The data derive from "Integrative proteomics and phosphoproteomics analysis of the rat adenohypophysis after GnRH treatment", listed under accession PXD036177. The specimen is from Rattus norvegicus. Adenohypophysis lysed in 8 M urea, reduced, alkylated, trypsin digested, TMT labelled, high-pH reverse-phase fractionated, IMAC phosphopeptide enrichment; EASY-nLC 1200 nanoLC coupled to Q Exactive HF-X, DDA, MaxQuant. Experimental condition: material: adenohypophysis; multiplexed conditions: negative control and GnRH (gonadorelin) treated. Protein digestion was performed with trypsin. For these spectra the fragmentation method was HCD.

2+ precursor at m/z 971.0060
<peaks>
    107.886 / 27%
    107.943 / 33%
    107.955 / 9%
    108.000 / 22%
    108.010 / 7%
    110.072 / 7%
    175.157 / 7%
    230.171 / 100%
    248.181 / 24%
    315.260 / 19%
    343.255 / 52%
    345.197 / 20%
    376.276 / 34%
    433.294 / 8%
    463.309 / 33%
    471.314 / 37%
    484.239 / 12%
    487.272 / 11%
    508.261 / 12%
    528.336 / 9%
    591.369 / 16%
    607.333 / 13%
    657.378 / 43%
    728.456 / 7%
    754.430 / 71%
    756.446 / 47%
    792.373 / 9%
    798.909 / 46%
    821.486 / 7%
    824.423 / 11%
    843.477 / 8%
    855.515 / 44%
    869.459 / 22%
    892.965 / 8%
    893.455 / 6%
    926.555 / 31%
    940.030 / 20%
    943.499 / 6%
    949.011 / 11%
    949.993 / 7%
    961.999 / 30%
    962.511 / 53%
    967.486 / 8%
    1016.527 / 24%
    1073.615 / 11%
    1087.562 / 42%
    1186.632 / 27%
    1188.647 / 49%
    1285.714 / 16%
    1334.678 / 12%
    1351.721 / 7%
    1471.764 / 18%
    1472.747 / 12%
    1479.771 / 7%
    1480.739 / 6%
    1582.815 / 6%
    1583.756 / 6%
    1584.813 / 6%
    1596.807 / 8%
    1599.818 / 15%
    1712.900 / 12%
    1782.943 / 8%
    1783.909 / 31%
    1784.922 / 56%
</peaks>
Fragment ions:
376.276 → y1+ +K[+229.1629]
433.294 → y2+ +G
821.486 → y6+
1334.678 → y10+
1596.807 → y12+ +YV
798.909 → y12++
345.197 → b1+ +[+229.1629]-D
508.261 → b2+ +Y
607.333 → b3+ +V
961.999 → precursor-H2O++
230.171 → intact tag
Best candidate: [+229.1629]-DYVSQFESSTLGK[+229.1629] plus a sodium ion in place of a proton (+21.982 Da), site not determined
Conf.: 40%